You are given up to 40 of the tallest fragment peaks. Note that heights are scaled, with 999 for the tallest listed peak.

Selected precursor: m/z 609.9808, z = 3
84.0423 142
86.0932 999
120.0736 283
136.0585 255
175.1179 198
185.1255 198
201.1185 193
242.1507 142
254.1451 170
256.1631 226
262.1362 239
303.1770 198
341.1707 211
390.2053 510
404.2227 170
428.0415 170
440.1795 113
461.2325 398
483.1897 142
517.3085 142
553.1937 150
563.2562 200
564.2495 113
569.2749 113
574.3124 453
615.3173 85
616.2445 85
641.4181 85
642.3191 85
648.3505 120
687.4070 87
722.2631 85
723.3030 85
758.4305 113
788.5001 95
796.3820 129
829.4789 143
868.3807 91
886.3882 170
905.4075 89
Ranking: {"VGDNDNLSALAAILAGADK": "very likely, 90%"}
Modified residues: none
Formula: C77H130N22O29
Precursor mass error: -9.2 ppm
Matched intensity: 35%
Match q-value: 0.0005
Observed mass: 1826.921 Da
Stretches of unproven order: V1-A9, G16-A17, D18-K19
Peak annotations:
262.1362  y2
390.2053  y4
461.2325  y5
574.3124  y6
687.4070  y7
758.4305  y8
829.4789  y9
886.3882  b9
483.1897  b5-18
868.3807  b9-18
242.1507  int LAG
256.1631  int ALA

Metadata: Cleaved with trypsin.